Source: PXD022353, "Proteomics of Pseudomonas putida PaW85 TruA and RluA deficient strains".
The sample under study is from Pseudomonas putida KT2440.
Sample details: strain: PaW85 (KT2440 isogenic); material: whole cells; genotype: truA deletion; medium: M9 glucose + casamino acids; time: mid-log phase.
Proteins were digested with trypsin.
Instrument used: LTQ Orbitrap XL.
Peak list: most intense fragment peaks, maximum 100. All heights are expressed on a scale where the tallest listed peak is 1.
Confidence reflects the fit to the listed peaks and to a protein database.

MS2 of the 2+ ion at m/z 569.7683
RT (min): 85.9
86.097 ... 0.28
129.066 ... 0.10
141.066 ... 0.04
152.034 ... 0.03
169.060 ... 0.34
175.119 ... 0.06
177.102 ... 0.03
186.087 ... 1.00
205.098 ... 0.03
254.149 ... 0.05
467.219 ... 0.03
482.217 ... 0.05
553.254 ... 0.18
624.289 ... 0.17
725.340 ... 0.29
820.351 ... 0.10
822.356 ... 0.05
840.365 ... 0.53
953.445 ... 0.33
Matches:
- GQIDTAAC[+57.0215]FR: 99%
Monoisotopic mass: 1137.5237 Da
Backbone bonds with an ion: 7 of 9
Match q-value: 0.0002
Fragment ions:
175.119	y1
482.217	y3
553.254	y4
624.289	y5
725.340	y6
840.365	y7
953.445	y8
186.087	b2
822.356	y7-H2O
169.060	b2-NH3
86.097	L/I immonium